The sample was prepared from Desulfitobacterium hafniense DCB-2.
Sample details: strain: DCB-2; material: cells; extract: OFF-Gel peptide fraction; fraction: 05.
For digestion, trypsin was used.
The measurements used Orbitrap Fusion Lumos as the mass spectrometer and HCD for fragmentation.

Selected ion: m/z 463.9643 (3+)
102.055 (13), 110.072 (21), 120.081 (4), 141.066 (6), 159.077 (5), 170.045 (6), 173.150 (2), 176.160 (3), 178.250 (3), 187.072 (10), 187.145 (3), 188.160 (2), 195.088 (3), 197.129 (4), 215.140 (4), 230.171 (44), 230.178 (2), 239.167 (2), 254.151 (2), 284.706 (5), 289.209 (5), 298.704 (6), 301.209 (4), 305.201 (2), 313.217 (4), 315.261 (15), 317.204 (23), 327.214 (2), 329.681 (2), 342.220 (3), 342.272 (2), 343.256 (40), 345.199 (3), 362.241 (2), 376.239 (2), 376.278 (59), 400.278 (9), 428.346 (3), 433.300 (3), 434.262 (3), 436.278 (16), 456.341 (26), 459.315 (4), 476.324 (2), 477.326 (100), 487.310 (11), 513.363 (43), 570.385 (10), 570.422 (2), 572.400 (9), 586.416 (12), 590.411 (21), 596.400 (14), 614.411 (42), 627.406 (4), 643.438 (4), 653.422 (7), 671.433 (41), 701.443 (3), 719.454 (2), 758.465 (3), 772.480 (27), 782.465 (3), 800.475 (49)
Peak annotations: y1 (376.28), y2 (477.33), y2^2 (239.17), y3 (590.41), y4 (719.45), b1 (343.26), b2 (456.34), b3 (513.36), b4 (614.41), b5 (671.43), b6 (800.48), y2-18 (459.32), y3-18 (572.40), y4-18 (701.44), y5-18 (758.47), b4-18 (596.40), b5-18 (653.42), b6-18 (782.47), a1 (315.26), a2 (428.35), a4 (586.42), a5 (643.44), a6 (772.48), int. GT-18 (141.07), int. GT (159.08), int. GE (187.07), int. LT-28 (187.15), int. LT-18 (197.13), int. LT (215.14), Imm-E (102.06), tag ion (230.17)
Ranking:
#1 [TMT6plex]-ILGTGELTK[TMT6plex]	99%
Modified residues: a TMT 6/10/11-plex tag on the N-terminus and a TMT 6/10/11-plex tag on K9
Chemical formula: C57[13C]8H114N12[15N]2O18
Theoretical neutral mass: 1388.8645 Da
Matched intensity: 78%
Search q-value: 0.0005
Protein: Large ribosomal subunit protein uL15 (rplO, B8G1Y5)
Organism: Desulfitobacterium hafniense